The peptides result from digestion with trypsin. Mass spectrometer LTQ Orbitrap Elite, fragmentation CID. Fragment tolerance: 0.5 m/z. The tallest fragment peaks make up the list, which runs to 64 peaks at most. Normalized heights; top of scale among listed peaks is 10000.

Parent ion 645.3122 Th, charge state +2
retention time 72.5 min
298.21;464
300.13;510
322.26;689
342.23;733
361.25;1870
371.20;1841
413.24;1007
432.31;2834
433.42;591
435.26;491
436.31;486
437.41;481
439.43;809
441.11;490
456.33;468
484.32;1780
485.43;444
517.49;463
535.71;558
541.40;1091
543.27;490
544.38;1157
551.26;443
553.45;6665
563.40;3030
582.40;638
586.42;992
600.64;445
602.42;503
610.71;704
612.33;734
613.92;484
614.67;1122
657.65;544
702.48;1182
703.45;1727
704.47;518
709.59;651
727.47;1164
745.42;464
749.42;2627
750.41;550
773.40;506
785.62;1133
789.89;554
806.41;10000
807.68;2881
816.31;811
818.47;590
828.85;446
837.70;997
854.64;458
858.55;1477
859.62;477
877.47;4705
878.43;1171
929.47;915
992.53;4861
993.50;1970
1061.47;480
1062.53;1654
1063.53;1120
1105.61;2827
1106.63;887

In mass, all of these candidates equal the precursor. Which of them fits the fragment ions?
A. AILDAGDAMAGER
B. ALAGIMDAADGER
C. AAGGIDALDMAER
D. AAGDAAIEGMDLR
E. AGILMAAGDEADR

Answer: A

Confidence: 99%
Interpreted peaks:
361.25 → y3 +GER
432.31 → y4 +A
563.40 → y5 +M
749.42 → y7 +DA
806.41 → y8 +G
877.47 → y9 +A
439.43 → y9^2+
992.53 → y10 +D
1105.61 → y11 +L
553.45 → y11^2+
298.21 → b3 +AIL
413.24 → b4 +D
484.32 → b5 +A
541.40 → b6 +G
727.47 → b8 +DA
858.55 → b9 +M
929.47 → b10 +A
544.38 → y11-H2O^2+
456.33 → a5
433.42 → y4 13C
485.43 → b5 13C
750.41 → y7 13C
859.62 → b9 13C
878.43 → y9 13C
993.50 → y10 13C
1106.63 → y11 13C